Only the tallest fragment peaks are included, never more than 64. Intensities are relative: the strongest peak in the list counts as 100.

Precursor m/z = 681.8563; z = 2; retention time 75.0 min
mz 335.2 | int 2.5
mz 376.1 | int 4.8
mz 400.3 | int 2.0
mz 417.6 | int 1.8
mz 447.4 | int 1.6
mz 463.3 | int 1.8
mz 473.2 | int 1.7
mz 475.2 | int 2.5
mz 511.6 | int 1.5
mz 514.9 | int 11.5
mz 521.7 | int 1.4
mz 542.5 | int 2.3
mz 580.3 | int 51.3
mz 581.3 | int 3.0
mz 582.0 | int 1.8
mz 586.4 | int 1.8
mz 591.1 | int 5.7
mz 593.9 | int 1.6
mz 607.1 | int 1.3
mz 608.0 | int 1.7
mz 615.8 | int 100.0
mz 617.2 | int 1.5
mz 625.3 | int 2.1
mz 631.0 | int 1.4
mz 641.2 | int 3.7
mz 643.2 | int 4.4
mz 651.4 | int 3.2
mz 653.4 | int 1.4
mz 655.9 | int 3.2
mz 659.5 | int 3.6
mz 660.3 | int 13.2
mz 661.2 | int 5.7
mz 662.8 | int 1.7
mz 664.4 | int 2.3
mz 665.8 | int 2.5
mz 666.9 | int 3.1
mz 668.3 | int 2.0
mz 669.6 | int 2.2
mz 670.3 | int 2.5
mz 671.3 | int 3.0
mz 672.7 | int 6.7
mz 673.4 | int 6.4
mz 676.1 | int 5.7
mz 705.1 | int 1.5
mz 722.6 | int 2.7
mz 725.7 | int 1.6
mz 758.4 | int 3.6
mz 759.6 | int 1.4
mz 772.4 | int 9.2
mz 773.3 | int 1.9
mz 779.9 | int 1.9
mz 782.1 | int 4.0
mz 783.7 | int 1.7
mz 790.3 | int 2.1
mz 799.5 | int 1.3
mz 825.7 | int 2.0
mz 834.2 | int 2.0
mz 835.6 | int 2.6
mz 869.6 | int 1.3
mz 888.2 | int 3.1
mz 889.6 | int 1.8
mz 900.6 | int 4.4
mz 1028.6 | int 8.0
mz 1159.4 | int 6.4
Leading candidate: [TMT6plex]-AVQLMQQMAN
Est. probability: 0.90
Modifications: a TMT 6/10/11-plex tag on the N-terminus | Error: -1.3 ppm | Backbone bonds with an ion: 5 of 9 | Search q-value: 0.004 | Cleavage: one end was not made by the enzyme | Residues whose order the peaks leave open: A1-L4, A9-N10
Explained peaks: 335.2 is y_3; 591.1 is y_5; 641.2 is b_4; 772.4 is b_5; 773.3 is b_5+i; 900.6 is b_6; 1028.6 is b_7; 1159.4 is b_8

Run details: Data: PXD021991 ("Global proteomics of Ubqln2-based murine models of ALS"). The study's record names Homo sapiens and Mus musculus. Sample conditions: material: hippocampus; tmt channels: Ubqln2 knockout and wild type littermates mixed; method: TMT10-plex SPS-MS3, Orbitrap Fusion; fraction: 1. Digestion protease: trypsin. How were the ions fragmented? By CID. The fragment scans are low resolution (about ±0.5 m/z).